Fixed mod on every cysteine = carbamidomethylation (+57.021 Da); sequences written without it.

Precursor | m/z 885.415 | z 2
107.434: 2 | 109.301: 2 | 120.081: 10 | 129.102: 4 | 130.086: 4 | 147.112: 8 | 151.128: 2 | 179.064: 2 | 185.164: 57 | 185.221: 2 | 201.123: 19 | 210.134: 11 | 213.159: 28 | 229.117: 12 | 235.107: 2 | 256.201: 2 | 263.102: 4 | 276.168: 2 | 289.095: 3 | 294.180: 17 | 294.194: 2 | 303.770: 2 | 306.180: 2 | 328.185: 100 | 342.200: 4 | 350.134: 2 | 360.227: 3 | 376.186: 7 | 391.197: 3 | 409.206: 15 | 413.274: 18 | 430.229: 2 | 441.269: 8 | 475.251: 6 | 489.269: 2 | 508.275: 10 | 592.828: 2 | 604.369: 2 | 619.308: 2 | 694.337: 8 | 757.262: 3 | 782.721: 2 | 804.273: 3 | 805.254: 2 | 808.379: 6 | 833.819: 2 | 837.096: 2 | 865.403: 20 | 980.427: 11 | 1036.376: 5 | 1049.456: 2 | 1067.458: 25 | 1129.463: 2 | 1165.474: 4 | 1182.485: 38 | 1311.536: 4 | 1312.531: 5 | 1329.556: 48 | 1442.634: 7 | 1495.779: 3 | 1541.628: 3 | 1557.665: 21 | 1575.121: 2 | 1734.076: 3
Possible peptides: {"VIDIFDSDGNGEVDFK": "99%"}
PTMs: none
Molecular formula: C78H116N18O29
Calculated mass: 1768.8156 Da
Intensity explained: 87%
Bond coverage: 13 of 15
Neutral mass: 1768.815 Da
Stretches of unproven order: V1-I2, G11-E12
Fragment assignments: 147.112 y1, 294.180 y2, 409.206 y3, 508.275 y4, 694.337 y6, 808.379 y7, 865.403 y8, 980.427 y9, 1067.458 y10, 1182.485 y11, 1329.556 y12, 1442.634 y13, 1557.665 y14, 213.159 b2, 328.185 b3, 441.269 b4, 129.102 y1-H2O, 130.086 y1-NH3, 276.168 y2-H2O, 391.197 y3-H2O, 619.308 y5-H2O, 1049.456 y10-H2O, 1311.536 y12-H2O, 1312.531 y12-NH3, 185.164 a2, 413.274 a4, 201.123 int. ID-CO, 229.117 int. ID, 235.107 int. FD-CO, 263.102 int. FD, 342.200 int. IDI, 350.134 int. FDS, 376.186 int. DIF, 489.269 int. IDIF, 120.081 immonium F

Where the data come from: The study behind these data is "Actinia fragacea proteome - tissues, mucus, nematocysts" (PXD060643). The sample derives from Actinia fragacea. The sample: extract: SDT buffer protein extract, trypsin digest. Proteolytic enzyme: trypsin. Mass spectrometer used: Q Exactive HF.